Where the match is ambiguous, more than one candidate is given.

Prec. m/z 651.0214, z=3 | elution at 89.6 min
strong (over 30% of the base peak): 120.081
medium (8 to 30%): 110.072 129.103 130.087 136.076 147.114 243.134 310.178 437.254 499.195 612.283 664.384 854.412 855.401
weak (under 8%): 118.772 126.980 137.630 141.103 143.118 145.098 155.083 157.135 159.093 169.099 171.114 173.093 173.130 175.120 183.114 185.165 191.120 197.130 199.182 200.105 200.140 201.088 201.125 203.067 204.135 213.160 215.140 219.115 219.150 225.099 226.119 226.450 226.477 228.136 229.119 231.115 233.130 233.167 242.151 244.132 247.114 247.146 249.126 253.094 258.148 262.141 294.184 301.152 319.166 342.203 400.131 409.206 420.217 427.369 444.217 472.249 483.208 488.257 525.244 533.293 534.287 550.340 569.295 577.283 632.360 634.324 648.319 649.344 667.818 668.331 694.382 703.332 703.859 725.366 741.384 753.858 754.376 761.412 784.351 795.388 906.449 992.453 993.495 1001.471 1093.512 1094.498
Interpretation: HSIVINLGDQLEVITN(deam)GK (secure, 98%)
Mods: deamidation on N16; Calculated mass: 1950.0422 Da; Matched intensity: 23%; Bonds covered: 11 of 17; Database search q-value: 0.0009; Precursor neutral mass: 1950.042 Da
Marked peaks: y1 = 147.114, y2 = 204.135, y3 = 319.166, y4 = 420.217, y5 = 533.293, y6 = 632.360, y7 = 761.412, b2 = 225.099, b4 = 437.254, b5 = 550.340, b6 = 664.384, y1-H2O = 129.103, y1-NH3 = 130.087, y3-H2O = 301.152, y5-H2O(2+) = 258.148, H immonium = 110.072

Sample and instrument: Protein digestion was performed with trypsin. The fragmentation method was HCD.